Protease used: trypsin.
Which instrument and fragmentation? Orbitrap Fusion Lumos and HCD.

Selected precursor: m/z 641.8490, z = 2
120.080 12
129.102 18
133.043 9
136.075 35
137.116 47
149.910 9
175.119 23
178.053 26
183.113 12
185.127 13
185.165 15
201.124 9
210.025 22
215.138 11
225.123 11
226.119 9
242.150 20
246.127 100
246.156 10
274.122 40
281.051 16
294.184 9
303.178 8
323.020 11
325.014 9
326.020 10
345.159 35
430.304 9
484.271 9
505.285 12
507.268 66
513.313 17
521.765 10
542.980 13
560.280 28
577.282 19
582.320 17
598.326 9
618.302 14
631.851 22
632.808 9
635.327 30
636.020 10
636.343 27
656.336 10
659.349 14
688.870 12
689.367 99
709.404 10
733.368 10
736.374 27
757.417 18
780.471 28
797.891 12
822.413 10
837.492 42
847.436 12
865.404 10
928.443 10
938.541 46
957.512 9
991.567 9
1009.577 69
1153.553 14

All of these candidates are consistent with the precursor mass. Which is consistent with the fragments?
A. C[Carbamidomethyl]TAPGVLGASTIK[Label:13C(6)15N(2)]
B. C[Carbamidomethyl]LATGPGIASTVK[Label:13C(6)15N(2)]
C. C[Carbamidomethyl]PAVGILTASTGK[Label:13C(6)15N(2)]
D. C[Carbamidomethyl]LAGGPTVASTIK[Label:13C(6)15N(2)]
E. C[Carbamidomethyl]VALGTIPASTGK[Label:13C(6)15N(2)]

B; C[Carbamidomethyl]LATGPGIASTVK[Label:13C(6)15N(2)].

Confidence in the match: 0.99
Peak labels: a2+ at 246.127, y11+ at 1009.577, y1-H2O+ at 137.116, y10+ at 938.541, y9+ at 837.492, b2+ at 274.122, b3+ at 345.159, y8+ at 780.471, internal GIA at 242.150, y5+ at 513.313, a1+ at 133.043, y11-H2O+ at 991.567